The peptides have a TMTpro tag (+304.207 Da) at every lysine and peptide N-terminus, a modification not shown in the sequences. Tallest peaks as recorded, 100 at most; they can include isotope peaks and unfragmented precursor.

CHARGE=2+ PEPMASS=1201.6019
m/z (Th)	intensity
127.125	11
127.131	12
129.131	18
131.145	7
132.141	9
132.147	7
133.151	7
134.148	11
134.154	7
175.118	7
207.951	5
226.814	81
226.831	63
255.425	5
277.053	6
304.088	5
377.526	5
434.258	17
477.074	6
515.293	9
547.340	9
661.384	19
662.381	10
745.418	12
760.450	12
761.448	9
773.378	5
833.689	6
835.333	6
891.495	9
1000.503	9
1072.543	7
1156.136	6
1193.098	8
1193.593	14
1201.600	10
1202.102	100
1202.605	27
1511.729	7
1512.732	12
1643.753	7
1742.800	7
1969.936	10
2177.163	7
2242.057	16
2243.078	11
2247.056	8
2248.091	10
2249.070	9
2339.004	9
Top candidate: ELNVMYNYAGGIEEGSPVR [99%]
Modified residues: only the fixed ones
Molecular formula: C99[13C]7H165N25[15N]2O34S
Monoisotopic mass: 2401.1909 Da
Precursor error: -0.7 ppm
Matched intensity: 33%
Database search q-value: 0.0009
Protein match: ABC-type organic solvent resistance transport system substrate-bindin protein (Bd3803, Q6MGW6)
Species: Bdellovibrio bacteriovorus
Order not shown by the fragments: Y6-A9, G10-I12, G15-V18
Interpreted peaks: 127.125 reporter ion | 127.131 reporter ion | 129.131 reporter ion | 131.145 reporter ion | 132.141 reporter ion | 132.147 reporter ion | 133.151 reporter ion | 134.148 reporter ion | 134.154 reporter ion | 175.118 y1 | 434.258 b1 | 515.293 y5 | 547.340 b2 | 661.384 b3 | 760.450 b4 | 761.448 b4 13C | 773.378 y7 | 891.495 b5 | 1000.503 y10 | 1193.098 precursor-NH3^2 | 1193.593 precursor-NH3^2 13C | 1201.600 precursor^2

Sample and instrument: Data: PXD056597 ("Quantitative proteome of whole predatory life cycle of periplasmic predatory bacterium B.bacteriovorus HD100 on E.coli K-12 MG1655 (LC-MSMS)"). Sample species: Bdellovibrio bacteriovorus HD100. Recorded for this sample: strain: HD100 and K-12 MG1655; material: cell pellet; genotype: wild type; medium: Ca/HEPES buffer. Cleavage enzyme: trypsin. Measured on Orbitrap Fusion Lumos.